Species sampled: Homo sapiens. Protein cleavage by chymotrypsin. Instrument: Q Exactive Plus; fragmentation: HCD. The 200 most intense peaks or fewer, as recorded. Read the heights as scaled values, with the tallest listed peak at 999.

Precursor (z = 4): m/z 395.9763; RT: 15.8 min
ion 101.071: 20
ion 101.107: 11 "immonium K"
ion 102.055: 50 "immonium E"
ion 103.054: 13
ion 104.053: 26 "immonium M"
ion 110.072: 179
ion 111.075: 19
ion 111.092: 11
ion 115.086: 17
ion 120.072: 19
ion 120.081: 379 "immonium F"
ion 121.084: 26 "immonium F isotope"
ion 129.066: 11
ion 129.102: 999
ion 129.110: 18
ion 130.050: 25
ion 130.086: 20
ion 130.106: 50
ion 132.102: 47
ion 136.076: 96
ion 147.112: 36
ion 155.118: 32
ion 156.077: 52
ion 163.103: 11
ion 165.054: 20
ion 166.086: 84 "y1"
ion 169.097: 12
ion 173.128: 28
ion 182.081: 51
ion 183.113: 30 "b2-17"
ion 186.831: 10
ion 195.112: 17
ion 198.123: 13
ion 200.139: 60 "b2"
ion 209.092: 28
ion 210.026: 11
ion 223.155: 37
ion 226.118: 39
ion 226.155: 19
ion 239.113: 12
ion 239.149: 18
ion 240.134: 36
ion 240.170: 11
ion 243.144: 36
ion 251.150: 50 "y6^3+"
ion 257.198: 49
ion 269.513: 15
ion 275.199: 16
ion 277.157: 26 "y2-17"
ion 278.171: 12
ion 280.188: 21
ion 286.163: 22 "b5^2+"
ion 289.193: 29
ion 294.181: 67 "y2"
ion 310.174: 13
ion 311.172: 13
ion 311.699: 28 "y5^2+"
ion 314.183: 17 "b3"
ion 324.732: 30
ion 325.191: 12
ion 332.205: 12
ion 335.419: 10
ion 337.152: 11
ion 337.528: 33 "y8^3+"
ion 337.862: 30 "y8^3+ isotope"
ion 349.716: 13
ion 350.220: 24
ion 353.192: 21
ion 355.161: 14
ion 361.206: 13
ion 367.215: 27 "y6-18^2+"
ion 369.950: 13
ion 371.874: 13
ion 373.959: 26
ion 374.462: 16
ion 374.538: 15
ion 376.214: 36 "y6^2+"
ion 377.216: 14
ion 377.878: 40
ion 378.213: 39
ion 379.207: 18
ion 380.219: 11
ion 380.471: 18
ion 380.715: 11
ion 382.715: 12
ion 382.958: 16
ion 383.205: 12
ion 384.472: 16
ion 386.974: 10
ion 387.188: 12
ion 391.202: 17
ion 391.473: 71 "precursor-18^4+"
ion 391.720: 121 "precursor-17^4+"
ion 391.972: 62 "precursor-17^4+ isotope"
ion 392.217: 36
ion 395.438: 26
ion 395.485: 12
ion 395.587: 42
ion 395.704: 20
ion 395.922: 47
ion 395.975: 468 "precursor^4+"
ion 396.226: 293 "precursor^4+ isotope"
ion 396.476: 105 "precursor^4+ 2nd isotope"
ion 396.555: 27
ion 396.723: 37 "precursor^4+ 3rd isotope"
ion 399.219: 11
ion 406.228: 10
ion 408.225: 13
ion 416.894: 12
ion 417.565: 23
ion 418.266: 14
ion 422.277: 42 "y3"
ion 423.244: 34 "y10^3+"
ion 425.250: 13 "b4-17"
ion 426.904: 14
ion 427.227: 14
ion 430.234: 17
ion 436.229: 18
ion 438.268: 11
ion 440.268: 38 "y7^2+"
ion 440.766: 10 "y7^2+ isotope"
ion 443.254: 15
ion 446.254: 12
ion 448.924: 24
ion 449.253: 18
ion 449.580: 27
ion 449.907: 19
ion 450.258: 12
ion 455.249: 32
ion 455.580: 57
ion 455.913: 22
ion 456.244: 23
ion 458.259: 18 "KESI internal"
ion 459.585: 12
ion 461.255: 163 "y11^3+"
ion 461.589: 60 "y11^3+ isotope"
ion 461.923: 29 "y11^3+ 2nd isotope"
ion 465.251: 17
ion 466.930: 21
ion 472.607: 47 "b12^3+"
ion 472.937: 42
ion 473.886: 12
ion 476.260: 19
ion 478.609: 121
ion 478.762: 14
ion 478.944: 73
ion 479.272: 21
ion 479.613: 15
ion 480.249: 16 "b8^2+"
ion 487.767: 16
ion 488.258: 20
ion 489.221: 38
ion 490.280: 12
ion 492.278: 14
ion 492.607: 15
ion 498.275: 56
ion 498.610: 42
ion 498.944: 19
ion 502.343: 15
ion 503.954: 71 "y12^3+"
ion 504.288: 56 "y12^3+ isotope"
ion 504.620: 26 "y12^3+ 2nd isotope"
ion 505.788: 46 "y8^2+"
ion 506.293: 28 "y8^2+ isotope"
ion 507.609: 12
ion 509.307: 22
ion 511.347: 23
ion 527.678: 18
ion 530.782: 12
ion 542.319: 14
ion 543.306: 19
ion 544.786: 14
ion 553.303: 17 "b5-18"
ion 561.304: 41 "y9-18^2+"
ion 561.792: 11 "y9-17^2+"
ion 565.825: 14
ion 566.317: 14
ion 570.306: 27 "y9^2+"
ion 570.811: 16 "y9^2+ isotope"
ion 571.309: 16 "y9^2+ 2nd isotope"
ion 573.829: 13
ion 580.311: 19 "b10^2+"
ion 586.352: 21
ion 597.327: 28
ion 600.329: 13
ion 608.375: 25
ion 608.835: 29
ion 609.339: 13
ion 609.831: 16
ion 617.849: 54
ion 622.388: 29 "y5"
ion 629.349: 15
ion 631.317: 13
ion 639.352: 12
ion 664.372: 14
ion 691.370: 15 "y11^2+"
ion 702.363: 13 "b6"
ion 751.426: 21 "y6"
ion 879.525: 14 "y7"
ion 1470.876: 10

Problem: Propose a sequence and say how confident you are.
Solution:
#1 AKNKEMKESIKKF: 99%

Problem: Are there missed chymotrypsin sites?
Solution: None.

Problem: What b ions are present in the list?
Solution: b2, b3, b5, b6, b8, b10 and b12.

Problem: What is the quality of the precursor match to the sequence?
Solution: theoretical_mz=395.9762; error=+0.3 ppm.